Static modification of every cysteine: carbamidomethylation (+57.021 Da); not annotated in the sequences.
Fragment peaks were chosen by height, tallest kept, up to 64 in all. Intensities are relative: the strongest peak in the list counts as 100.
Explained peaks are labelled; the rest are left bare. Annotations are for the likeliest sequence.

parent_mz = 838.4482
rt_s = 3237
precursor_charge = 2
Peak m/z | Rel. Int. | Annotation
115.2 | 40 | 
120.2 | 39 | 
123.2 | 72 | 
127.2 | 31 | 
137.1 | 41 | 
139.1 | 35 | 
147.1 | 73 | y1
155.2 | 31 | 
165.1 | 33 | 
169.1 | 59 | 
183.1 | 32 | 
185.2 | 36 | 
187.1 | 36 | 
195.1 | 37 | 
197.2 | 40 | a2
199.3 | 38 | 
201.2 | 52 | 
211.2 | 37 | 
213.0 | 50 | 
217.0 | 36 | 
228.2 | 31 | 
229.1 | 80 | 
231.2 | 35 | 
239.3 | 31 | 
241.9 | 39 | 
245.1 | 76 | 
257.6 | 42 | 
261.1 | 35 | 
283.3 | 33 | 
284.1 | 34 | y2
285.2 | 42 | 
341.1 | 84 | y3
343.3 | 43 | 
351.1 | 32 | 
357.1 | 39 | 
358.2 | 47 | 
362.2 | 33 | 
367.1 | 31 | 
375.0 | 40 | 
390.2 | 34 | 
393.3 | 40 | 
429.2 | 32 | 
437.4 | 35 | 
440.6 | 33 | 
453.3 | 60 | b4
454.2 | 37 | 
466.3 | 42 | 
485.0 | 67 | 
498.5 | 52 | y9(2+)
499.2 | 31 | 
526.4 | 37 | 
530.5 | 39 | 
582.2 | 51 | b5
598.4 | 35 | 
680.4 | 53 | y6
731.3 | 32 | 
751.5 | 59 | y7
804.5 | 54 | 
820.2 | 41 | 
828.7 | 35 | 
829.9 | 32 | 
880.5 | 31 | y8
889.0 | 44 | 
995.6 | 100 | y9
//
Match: [Gln->pyro-Glu]-QILDEVDEALLLGHK
Confidence: 0.99
PTMs: cyclisation to pyroglutamate on the N-terminus
Chemical formula: C75H122N18O25
Theoretical neutral mass: 1674.8829 Da
Mass error: -0.6 ppm
Explained intensity: 23%
Backbone bonds with an ion: 9 of 14
Protein: 5-methyltetrahydropteroyltriglutamate--homocysteine methyltransferase (metE, P57142)
Location: 139-153
Observed mass: 1674.882 Da

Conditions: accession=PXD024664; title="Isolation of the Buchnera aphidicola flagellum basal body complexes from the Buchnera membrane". This sample is of Buchnera aphidicola str. APS (Acyrthosiphon pisum) origin. Conditions of this sample: strain: APS (symbiont of Acyrthosiphon pisum); material: Buchnera cells isolated from pea aphids; host: Acyrthosiphon pisum line LSR1, 4th instar. Proteins were cut into peptides with trypsin. Data acquired on Orbitrap Fusion. Low-resolution MS/MS; allow 0.5 m/z on fragment masses.